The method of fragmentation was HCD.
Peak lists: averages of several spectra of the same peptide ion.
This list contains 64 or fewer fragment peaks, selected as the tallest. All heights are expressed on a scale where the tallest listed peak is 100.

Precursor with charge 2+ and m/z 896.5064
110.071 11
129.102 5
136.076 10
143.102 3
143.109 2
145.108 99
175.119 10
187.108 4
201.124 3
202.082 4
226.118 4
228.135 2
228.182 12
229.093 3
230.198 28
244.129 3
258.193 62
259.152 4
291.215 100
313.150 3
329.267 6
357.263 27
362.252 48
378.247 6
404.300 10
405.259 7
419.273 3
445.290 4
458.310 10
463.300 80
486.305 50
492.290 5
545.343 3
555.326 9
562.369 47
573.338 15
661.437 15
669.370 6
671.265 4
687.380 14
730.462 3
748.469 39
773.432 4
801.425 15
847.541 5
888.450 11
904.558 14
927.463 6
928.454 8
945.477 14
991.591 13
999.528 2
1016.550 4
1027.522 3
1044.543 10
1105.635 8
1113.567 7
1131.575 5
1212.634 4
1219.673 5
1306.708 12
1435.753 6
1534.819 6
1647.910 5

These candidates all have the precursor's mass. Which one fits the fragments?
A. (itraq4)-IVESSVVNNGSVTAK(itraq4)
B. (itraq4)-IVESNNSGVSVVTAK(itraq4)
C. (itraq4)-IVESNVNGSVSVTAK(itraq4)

Answer B: (itraq4)-IVESNNSGVSVVTAK(itraq4).

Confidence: 99%
Identified fragments: {"145.108": "intact tag", "187.108": "VS internal", "201.124": "VT internal", "202.082": "SN internal", "226.118": "SGV-H2O internal", "229.093": "NN internal", "230.198": "a1+", "244.129": "SGV internal", "258.193": "b1+", "291.215": "y1+", "329.267": "a2+", "357.263": "b2+", "362.252": "y2+", "445.290": "y3-H2O+", "458.310": "a3+", "463.300": "y3+", "486.305": "b3+", "545.343": "y4-NH3+", "555.326": "b4-H2O+", "562.369": "y4+", "573.338": "b4+", "661.437": "y5+", "669.370": "b5-H2O+", "687.380": "b5+", "730.462": "y6-H2O+", "748.469": "y6+", "773.432": "a6+", "801.425": "b6+", "847.541": "y7+", "888.450": "b7+", "904.558": "y8+", "927.463": "b8-H2O+", "928.454": "b8-NH3+", "945.477": "b8+", "991.591": "y9+", "1016.550": "a9+", "1027.522": "b9-NH3+", "1044.543": "b9+", "1105.635": "y10+", "1113.567": "b10-H2O+", "1131.575": "b10+", "1212.634": "b11-H2O+", "1219.673": "y11+", "1306.708": "y12+", "1435.753": "y13+", "1534.819": "y14+"}